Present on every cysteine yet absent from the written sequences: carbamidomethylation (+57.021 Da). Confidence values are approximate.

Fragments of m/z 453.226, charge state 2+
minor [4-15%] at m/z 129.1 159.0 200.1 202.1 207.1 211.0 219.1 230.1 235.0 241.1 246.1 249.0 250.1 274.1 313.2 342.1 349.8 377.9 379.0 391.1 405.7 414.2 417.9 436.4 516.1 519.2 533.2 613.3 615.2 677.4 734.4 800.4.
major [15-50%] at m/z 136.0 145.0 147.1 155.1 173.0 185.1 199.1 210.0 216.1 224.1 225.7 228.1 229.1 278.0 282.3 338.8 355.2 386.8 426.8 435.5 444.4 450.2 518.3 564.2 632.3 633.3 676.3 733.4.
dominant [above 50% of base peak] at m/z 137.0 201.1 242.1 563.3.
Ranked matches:
#1 DGTNYLSK(+8) - confident
Modified residues: a heavy SILAC label on K8
Monoisotopic mass: 904.4382 Da
Explained intensity: 39%
Cleavages seen: 6 of 7
Peaks accounted for: 155.1: y1, 242.1: y2, 355.2: y3, 518.3: y4, 632.3: y5, 733.4: y6, 173.0: b2, 274.1: b3, 137.0: y1-H2O, 224.1: y2-H2O, 533.2: b5-H2O, 145.0: a2, 246.1: a3, 444.4: precursor-H2O²⁺, 136.0: imm Y, 519.2: y4 13C, 633.3: y5 13C, 734.4: y6 13C

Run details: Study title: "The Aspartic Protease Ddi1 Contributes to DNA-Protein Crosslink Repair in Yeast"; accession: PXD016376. Sample source (organism): Saccharomyces cerevisiae. The sample: material: chromatin fraction. Protease for the digest: trypsin. Acquisition details: instrument Orbitrap Fusion, fragmentation HCD. Fragment m/z values are accurate only to about 0.5.